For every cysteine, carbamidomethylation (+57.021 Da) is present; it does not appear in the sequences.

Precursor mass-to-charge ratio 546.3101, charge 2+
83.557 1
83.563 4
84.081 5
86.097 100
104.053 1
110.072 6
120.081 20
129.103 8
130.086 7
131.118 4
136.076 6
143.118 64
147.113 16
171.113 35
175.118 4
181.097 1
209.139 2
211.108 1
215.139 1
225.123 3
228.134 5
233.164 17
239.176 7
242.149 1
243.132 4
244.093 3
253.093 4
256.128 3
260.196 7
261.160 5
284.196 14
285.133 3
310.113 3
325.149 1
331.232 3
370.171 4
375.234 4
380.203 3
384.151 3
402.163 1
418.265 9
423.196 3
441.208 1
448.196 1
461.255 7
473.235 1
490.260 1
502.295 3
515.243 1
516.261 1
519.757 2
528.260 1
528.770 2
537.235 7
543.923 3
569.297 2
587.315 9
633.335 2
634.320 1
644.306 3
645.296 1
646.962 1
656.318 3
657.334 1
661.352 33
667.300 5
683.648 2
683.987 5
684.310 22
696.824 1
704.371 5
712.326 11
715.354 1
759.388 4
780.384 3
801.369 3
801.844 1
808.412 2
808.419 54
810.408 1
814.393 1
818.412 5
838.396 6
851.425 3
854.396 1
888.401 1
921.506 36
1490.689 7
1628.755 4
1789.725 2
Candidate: GILFNESALK
Probability: 99%
Formula: C50H82N12O15
Theoretical neutral mass: 1090.6023 Da
Error: +3.1 ppm
Bonds covered: 7 of 9
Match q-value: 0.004
Termini: one end was not made by the enzyme
Residues whose order the peaks leave open: G1-I2, N5-E6
Identified fragments: 84.081 imm. K-NH3, 86.097 imm. L/I, 120.081 imm. F, 129.103 y1-H2O, 130.086 y1-NH3, 143.118 a2, 147.113 y1, 171.113 b2, 233.164 int LF-CO, 244.093 int NE, 260.196 y2, 261.160 int LF, 284.196 b3, 331.232 y3, 402.163 int NESA, 418.265 y4, 461.255 y8^2, 661.352 y6, 808.419 y7, 921.506 y8

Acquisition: The sample comes from Arabidopsis thaliana. Proximity labeling (TurboID) was used to identify proteins near the glutaredoxin-like protein ROXY9/CEPD in Arabidopsis roots, to understand how CEPDs activate nitrogen starvation response genes through TGA1/TGA4 transcription factors. Roots from UBQ10:HA2-TurboID-ROXY9 lines (cepd quadruple mutant background) and a UBQ10:HA2-TurboID control line, grown under full-nutrition or full-to-low nitrogen transfer regimes, were biotin-labeled in 4 independent experiments. Sample details: strain: Col-0; material: root; treatment: biotin 150 µM, 1 h; extract: streptavidin pull-down of biotinylated proteins. Digestion was done with trypsin. Instrument for these spectra: Q Exactive HF. These are deconvoluted peaks, so an ion of higher charge, the precursor included, can appear at its 1+ m/z.